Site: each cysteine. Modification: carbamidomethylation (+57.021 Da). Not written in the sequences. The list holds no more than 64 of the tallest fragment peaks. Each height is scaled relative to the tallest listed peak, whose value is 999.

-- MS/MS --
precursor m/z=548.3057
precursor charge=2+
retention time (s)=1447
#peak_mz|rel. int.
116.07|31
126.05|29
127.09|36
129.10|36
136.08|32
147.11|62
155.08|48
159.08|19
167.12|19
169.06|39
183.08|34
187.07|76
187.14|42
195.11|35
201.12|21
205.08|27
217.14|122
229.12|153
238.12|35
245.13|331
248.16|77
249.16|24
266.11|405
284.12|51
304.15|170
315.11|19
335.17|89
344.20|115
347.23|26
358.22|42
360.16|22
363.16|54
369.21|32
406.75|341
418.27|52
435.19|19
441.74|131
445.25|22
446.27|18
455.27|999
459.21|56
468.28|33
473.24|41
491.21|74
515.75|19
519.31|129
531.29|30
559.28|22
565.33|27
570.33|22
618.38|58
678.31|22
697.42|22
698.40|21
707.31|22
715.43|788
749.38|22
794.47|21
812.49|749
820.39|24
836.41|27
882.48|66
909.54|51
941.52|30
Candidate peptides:
1. GPEPPVTAVTK (confidence 75%)
Ion assignments: 127.09 is a2 | 129.10 is y1-18 | 147.11 is y1 | 155.08 is b2 | 167.12 is PP-28 internal | 195.11 is PP internal | 201.12 is VT internal | 248.16 is y2 | 249.16 is y2 13C | 266.11 is b3-18 | 284.12 is b3 | 347.23 is y3 | 358.22 is y7^2+ | 363.16 is b4-18 | 369.21 is PVTA internal | 406.75 is y8^2+ | 418.27 is y4 | 468.28 is PVTAV internal | 519.31 is y5 | 559.28 is b6-18 | 565.33 is PPVTAV internal | 618.38 is y6 | 715.43 is y7 | 749.38 is b8 | 794.47 is y8-18 | 812.49 is y8 | 941.52 is y9

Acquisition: Conditions of this sample: run type: standard; material: synthetic tryptic peptide pool. Fragment spectra were generated by HCD and measured on Orbitrap Fusion ETD. The peptides are synthetic standards.